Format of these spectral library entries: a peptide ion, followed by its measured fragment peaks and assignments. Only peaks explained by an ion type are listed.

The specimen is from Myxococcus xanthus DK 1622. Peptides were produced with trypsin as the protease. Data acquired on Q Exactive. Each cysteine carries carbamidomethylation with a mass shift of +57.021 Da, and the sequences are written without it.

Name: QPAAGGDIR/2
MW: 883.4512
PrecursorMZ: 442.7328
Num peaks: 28
70.07 229 P immonium
84.04 45 Q-NH3 immonium
86.10 99 L/I immonium
101.07 36 a1+
112.09 28 R-NH3 immonium
115.09 150 int AA-CO
129.07 38 int AG
141.10 12 int PA-CO
143.08 89 int AA
158.09 30 y1-NH3+
169.10 19 int PA
175.12 182 y1+
208.11 326 b2-H2O+
209.09 269 b2-NH3+
226.12 23 b2+
271.18 37 y2-NH3+
279.15 32 b3-H2O+
280.13 59 b3-NH3+
288.20 999 y2+
301.11 11 int AGGD
351.17 35 b4-NH3+
378.70 26 y8++
433.73 232 precursor-H2O++
460.25 33 y4+
517.27 380 y5+
579.25 287 b7-H2O+
588.31 146 y6+
659.35 265 y7+
Confidence in the match: 0.99

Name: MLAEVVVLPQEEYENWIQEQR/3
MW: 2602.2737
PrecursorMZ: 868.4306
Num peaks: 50
198.12 105 int PQ-CO
199.14 182 int VV
201.09 182 int AE
217.14 583 a2+
226.12 599 int PQ
229.12 70 int EV
245.13 410 b2+
258.11 79 int QE
286.15 70 y2-NH3+
293.11 81 int EY
298.21 97 int VVV
300.15 301 int AEV
303.18 470 y2+
314.17 145 int LAE
316.17 302 b3+
328.19 87 int EVV
355.16 477 int PQE
399.22 192 int AEVV
413.24 184 int LAEV
432.22 453 y3+
445.21 301 b4+
484.20 428 int PQEE
499.25 83 int IQEQ
516.29 110 a5+
542.27 71 y4-H2O+
543.25 138 y4-NH3+
544.28 394 b5+
560.28 999 y4+
615.35 81 a6+
643.35 540 b6+
647.27 124 int PQEEY
673.36 880 y5+
742.42 352 b7+
776.31 177 int PQEEYE
855.50 165 b8+
859.44 437 y6+
866.38 285 y13-NH3++
874.90 313 y13++
931.44 85 y14++
956.46 75 y7-NH3+
973.48 635 y7+
1085.50 100 y8-NH3+
1102.53 467 y8+
1248.57 73 y9-NH3+
1265.59 440 y9+
1394.64 251 y10+
1506.66 90 y11-NH3+
1523.67 291 y11+
1731.76 107 y13-NH3+
1748.78 347 y13+
Confidence in the match: 0.99

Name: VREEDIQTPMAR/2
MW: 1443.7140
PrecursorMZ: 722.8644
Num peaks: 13
104.05 666 M immonium
175.12 843 y1+
239.15 304 b2-NH3+
457.22 192 y4-NH3+
474.25 321 y4+
514.26 190 b4+
575.30 171 y5+
629.29 999 b5+
703.36 204 y6+
816.44 893 y7+
971.48 291 b8+
1189.55 378 y10+
1270.61 193 b11+
Confidence in the match: 0.99

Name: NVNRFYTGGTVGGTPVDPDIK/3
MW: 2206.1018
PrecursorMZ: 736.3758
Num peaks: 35
159.08 113 int TG
169.13 84 int PV-CO
186.12 549 a2+
197.13 61 int PV
198.09 71 int TGG-H2O
213.09 123 int DP
214.12 165 b2+
216.10 84 int TGG
260.20 451 y2+
312.16 167 int PVD
326.17 77 int PDI
328.11 69 int DPD
392.22 141 y7++
472.28 999 y4+
484.26 100 b4+
524.24 218 int PVDPD
546.76 114 b10-H2O++
555.77 66 b10++
587.30 129 y5+
631.33 75 b5+
637.32 77 int PVDPDI
783.42 689 y7+
794.40 134 b6+
884.47 68 y8+
895.44 104 b7+
931.49 125 y18-H2O++
941.49 127 y9+
980.51 165 y10-H2O+
998.52 501 y10+
1009.49 148 b9+
1082.53 95 a10+
1092.52 215 b10-H2O+
1110.53 293 b10+
1181.61 74 y12-NH3+
1209.59 104 b11+
Confidence in the match: 0.99

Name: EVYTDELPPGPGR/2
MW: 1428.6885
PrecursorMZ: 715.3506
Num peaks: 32
102.06 36 a1+
136.08 395 Y immonium
175.12 91 y1+
201.12 313 a2+
211.11 47 b2-H2O+
211.14 22 int LP
217.08 41 int TD
229.12 217 b2+
237.12 53 int YT-CO
243.13 23 int EL
245.08 53 int DE
247.11 21 int YT-H2O
265.12 72 int YT
329.19 47 y3+
346.12 89 int TDE
358.16 39 int DEL
362.13 45 int YTD-H2O
374.17 57 b3-H2O+
380.14 44 int YTD
386.21 74 y4+
392.18 41 b3+
475.22 36 b4-H2O+
483.27 110 y5+
509.19 84 int YTDE
563.30 53 y6-NH3+
580.32 999 y6+
590.24 45 b5-H2O+
693.41 117 y7+
822.44 106 y8+
937.47 164 y9+
1038.52 183 y10+
1201.59 136 y11+
Confidence in the match: 0.99

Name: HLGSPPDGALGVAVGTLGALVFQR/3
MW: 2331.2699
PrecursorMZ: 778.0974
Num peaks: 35
171.11 136 int LG
175.12 274 y1+
185.16 64 int LV-CO
213.16 43 int LV
228.13 136 int GVA
240.14 66 int LGS-H2O
242.15 56 int GAL
251.15 69 b2+
258.15 36 int LGS
270.11 41 int PDG
303.18 52 y2+
416.70 140 b9++
433.22 43 y3-NH3+
450.24 291 y3+
473.24 60 b10++
501.75 365 b11++
549.31 289 y4+
551.29 319 b12++
577.79 48 b13-H2O++
586.81 317 b13++
662.40 149 y5+
733.43 211 y6+
790.46 999 y7+
832.39 195 b9+
903.54 168 y8+
945.47 56 b10+
1002.50 379 b11+
1004.58 151 y9+
1043.60 73 y10-H2O+
1061.61 484 y10+
1101.57 152 b12+
1160.68 191 y11+
1172.61 262 b13+
1231.71 134 y12+
1411.74 62 b16-H2O+
Confidence in the match: 0.99